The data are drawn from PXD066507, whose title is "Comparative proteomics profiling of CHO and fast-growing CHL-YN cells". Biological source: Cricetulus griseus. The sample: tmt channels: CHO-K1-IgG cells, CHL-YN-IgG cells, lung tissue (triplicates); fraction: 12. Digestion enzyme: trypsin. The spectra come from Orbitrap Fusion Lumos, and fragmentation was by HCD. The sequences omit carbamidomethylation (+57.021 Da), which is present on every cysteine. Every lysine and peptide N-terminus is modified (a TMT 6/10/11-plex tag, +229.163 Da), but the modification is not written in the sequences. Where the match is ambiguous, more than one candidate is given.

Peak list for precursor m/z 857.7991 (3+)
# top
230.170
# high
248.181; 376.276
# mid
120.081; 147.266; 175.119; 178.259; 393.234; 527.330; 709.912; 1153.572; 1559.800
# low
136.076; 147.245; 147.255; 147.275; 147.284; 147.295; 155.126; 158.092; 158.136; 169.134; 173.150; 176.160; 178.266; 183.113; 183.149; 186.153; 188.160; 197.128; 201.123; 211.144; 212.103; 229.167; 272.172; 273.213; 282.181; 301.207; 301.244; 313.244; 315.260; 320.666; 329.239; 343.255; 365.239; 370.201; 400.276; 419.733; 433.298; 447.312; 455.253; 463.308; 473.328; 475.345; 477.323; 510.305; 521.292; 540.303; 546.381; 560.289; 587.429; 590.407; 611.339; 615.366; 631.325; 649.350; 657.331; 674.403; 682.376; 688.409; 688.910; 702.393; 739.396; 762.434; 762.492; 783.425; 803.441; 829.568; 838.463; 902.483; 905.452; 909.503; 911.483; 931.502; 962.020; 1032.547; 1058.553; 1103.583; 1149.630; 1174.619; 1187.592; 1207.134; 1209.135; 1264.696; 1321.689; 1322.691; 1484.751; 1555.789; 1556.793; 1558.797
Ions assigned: {"120.081": "Imm-F", "136.076": "Imm-Y", "230.170": "cleaved tag", "365.239": "a1", "376.276": "y1", "393.234": "b1", "477.323": "y2", "521.292": "b2", "590.407": "y3", "649.350": "b3", "709.912": "y11(2+)", "762.434": "b4", "762.492": "y5", "905.452": "b13(2+)", "909.503": "b5", "962.020": "y15(2+)", "1149.630": "y9", "1153.572": "b7"}
Candidate peptides:
* YQQLFEDIRGQSDTAITK	99%
Mods: only the fixed ones
Mass error: +0.3 ppm
Share of listed intensity explained: 37%
Order not shown by the fragments: E6-D7, I8-R9, G10-D13, T14-A15